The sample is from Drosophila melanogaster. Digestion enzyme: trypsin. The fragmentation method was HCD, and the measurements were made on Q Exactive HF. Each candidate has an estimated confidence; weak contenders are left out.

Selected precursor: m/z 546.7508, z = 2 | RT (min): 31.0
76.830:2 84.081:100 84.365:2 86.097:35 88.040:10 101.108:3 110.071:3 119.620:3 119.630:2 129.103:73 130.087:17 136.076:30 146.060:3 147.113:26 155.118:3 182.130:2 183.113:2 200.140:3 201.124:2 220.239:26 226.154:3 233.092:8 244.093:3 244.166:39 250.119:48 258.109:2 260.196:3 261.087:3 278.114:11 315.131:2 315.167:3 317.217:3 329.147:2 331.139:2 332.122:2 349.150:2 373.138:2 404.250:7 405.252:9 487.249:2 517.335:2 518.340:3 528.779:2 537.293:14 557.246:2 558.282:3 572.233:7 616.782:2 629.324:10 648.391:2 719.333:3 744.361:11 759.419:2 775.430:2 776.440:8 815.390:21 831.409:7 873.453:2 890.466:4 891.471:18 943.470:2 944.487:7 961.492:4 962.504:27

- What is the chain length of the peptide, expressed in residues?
  Number of residues: 10.

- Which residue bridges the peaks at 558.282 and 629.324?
  The gap comes to 71.042. The residue that fits is alanine (A), residue mass 71.037.

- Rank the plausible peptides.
  NYADAAQDPK [0.99]

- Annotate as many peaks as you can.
  y1 147.113
y2 244.166
y4 487.249
y5 558.282
y6 629.324
y6²⁺ 315.167
y7 744.361
y8 815.390
b2 278.114
b3 349.150
y1-H2O 129.103
y1-NH3 130.087
y2-H2O 226.154
b2-NH3 261.087
b3-H2O 331.139
b3-NH3 332.122
a2 250.119
int. ADA 258.109
int. AQD 315.131
int. ADAA 329.147
imm. K-NH3 84.081
imm. D 88.040
imm. K 101.108
imm. Y 136.076